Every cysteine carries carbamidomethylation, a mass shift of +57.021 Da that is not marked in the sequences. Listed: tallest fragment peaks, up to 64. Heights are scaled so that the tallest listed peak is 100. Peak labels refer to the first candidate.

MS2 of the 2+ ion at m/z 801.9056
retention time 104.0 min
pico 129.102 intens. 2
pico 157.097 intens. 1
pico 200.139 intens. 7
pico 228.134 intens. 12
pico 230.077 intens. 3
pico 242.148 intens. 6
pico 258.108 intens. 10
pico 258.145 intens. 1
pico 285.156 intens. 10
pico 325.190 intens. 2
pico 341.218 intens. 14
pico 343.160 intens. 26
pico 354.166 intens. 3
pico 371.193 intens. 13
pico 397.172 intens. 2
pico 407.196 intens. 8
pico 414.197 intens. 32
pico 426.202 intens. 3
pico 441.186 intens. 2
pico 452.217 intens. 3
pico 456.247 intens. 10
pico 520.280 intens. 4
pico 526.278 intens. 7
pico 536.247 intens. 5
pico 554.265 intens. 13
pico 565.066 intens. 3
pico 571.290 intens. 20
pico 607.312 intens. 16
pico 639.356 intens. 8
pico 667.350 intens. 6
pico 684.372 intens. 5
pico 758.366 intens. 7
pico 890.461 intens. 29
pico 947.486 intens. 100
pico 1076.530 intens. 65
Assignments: 407.196: y3, 520.280: y4, 607.312: y5, 890.461: y8, 947.486: y9, 1076.530: y10, 157.097: b1, 285.156: b2, 414.197: b3, 258.145: y2-18, 397.172: b3-17, 129.102: a1, 258.108: internal QE, 371.193: internal QEI
Top hit: [Carbamyl]-LQEIEGPSVSIMEK - good, 85%
Mods: carbamylation on the N-terminus; Molecular formula: C68H115N17O25S; Theoretical neutral mass: 1601.7971 Da; Mass error: -0.3 ppm; Share of listed intensity explained: 64%; Backbone bonds with an ion: 9 of 13; Organism: Homo sapiens; Measured neutral mass: 1601.797 Da; Stretches of unproven order: P7-V9, M12-K14

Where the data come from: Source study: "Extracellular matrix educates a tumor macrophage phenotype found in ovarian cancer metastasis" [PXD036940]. The sample originates from Homo sapiens. Sample details: clinical group: ovarian cancer metastasis; extract: ECM enrichment, urea solubilization, trypsin digest. For digestion, trypsin was used. Analysis was carried out on Q Exactive.